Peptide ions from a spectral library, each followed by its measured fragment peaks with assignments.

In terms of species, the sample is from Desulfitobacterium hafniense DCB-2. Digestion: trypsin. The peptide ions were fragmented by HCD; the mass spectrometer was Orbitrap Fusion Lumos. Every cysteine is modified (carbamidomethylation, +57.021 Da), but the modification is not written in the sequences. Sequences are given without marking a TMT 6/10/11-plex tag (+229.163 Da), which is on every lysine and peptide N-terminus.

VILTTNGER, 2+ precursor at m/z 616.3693
(110.072;168)
(136.077;513)
(155.083;136)
(158.094;139) <y(1)-NH3>
(175.121;397) <y(1)>
(178.250;120)
(188.161;91)
(209.094;84)
(212.105;88)
(226.121;182)
(230.172;999) <whole tag>
(245.117;87)
(288.206;87)
(301.247;238) <a(1)>
(329.242;297) <b(1)>
(345.201;87)
(376.280;255)
(442.327;232) <b(2)>
(505.323;117)
(555.412;202) <b(3)>
(562.841;125)
(571.309;108)
(576.361;148)
(587.304;229)
(598.380;111)
(599.304;157)
(656.461;138) <b(4)>
(677.328;105) <y(6)>
(722.374;85)
(750.368;187)
(789.474;90)
(790.412;150) <y(7)>
(826.485;83)
(886.528;335)
(903.497;333) <y(8)>
(975.482;123)
(1002.566;118)
(1073.603;353)
(1074.602;362)
(1076.612;237)
Chance of being right: 0.99

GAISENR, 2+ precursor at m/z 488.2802
(102.056;104) <immonium E>
(110.072;117)
(112.088;138) <immonium R-NH3>
(116.072;190)
(158.094;235) <y(1)-NH3>
(175.121;774) <y(1)>
(178.250;130)
(178.256;90)
(212.105;100)
(213.089;90)
(217.084;124) <int(SE)>
(230.172;388) <whole tag>
(238.084;76)
(255.111;189)
(272.138;426) <y(2)-NH3>
(287.195;177) <b(1)>
(289.165;999) <y(2)>
(330.237;225) <a(2)>
(358.232;677) <b(2)>
(443.322;206) <a(3)>
(471.187;80)
(471.318;600) <b(3)>
(479.766;187) <parent-NH3²⁺>
(505.241;116) <y(4)>
(530.354;96) <a(4)>
(540.340;198) <b(4)-H2O>
(558.350;602) <b(4)>
(618.326;77) <y(5)>
(659.398;285) <a(5)>
(669.383;115) <b(5)-H2O>
(687.394;601) <b(5)>
(689.363;84) <y(6)>
(746.385;280)
(800.397;132)
(801.436;173) <b(6)>
(802.420;106)
(803.407;143)
(817.423;661)
(818.422;665)
(820.432;740)
Chance of being right: 0.99

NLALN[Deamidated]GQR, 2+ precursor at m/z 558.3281
(110.072;61)
(116.072;62)
(158.094;82) <y(1)-NH3>
(169.062;30)
(175.121;295) <y(1)>
(178.252;116)
(186.089;61) <int(GQ)>
(230.172;219) <whole tag>
(269.127;32)
(286.154;48) <y(2)-NH3>
(301.117;37) <int(N[Deamidated]GQ)>
(316.221;70) <a(1)>
(325.165;61)
(326.149;120)
(343.175;54) <y(3)-NH3>
(344.217;257) <b(1)>
(360.202;999) <y(3)>
(429.224;61)
(429.306;120) <a(2)>
(440.193;29)
(457.219;38) <y(4)-H2O>
(457.302;251) <b(2)>
(458.203;91) <y(4)-NH3>
(475.230;253) <y(4)>
(500.344;43) <a(3)>
(528.339;407) <b(3)>
(549.814;35) <parent-NH3²⁺>
(588.315;33) <y(5)>
(613.429;34) <a(4)>
(641.424;211) <b(4)>
(659.352;68) <y(6)>
(659.436;33)
(756.451;319) <b(5)>
(772.436;43) <y(7)>
(813.474;65) <b(6)>
(886.479;54)
(957.517;153)
(958.517;176)
(960.528;100)
(961.525;119)
Chance of being right: 0.99

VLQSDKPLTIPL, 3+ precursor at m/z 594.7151
(178.254;54)
(183.151;92)
(211.146;38) <y(2)-H2O>
(229.157;999) <y(2)>
(230.172;362) <whole tag>
(294.184;94) <int(PLT-H2O)>
(301.246;74) <a(1)>
(312.195;46) <int(PLT)>
(329.242;150) <b(1)>
(376.279;52)
(442.327;117) <b(2)>
(551.360;62)
(565.358;397) <b(6)²⁺>
(570.386;78) <b(3)>
(586.418;74)
(613.884;62) <b(7)²⁺>
(638.376;36)
(651.445;50)
(656.429;132)
(670.427;175) <b(8)²⁺>
(670.928;187) <b(8)²⁺ iso1>
(698.941;93)
(699.442;131)
(706.953;107)
(707.455;141)
(711.945;228) <b(9)-H2O²⁺>
(712.447;370) <b(9)-H2O²⁺ iso1>
(720.951;232) <b(9)²⁺>
(721.452;319) <b(9)²⁺ iso1>
(751.461;33)
(763.495;66)
(763.997;119)
(768.989;31)
(772.446;280) <b(5)>
(777.995;53)
(799.457;35)
(801.470;34)
(870.493;47)
(971.582;32)
(1265.754;38)
Chance of being right: 0.99

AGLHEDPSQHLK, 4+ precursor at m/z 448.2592
(101.072;43) <immonium Q>
(110.072;999) <immonium H>
(185.094;54) <int(PS)>
(202.121;46)
(221.105;57)
(223.158;51) <int(LH-CO)>
(230.173;178) <whole tag>
(249.101;61)
(251.153;43) <int(LH)>
(290.695;92)
(295.143;55) <int(PSQ-H2O)>
(301.211;59) <b(1)>
(304.693;194) <b(4)²⁺>
(313.154;54) <int(PSQ)>
(313.717;129) <y(3)²⁺>
(330.237;34) <a(2)>
(358.233;351) <b(2)>
(364.129;36) <int(HED-H2O)>
(368.741;36)
(369.215;110) <b(5)²⁺>
(369.233;49) <y(4)-NH3²⁺>
(376.280;629) <y(1)>
(382.140;62) <int(HED)>
(417.724;59) <b(6)-H2O²⁺>
(426.729;659) <b(6)²⁺>
(443.323;336) <a(3)>
(469.790;116) <y(6)²⁺>
(471.318;756) <b(3)>
(475.256;63) <b(7)²⁺>
(489.366;668) <y(2)>
(509.767;116) <b(8)-H2O²⁺>
(518.280;38)
(518.774;60) <b(8)²⁺>
(527.286;54)
(573.797;36) <b(9)-H2O²⁺>
(580.383;45) <a(4)>
(608.379;109) <b(4)>
(626.426;192) <y(3)>
(737.422;55) <b(5)>
(852.450;210) <b(6)>
Chance of being right: 0.99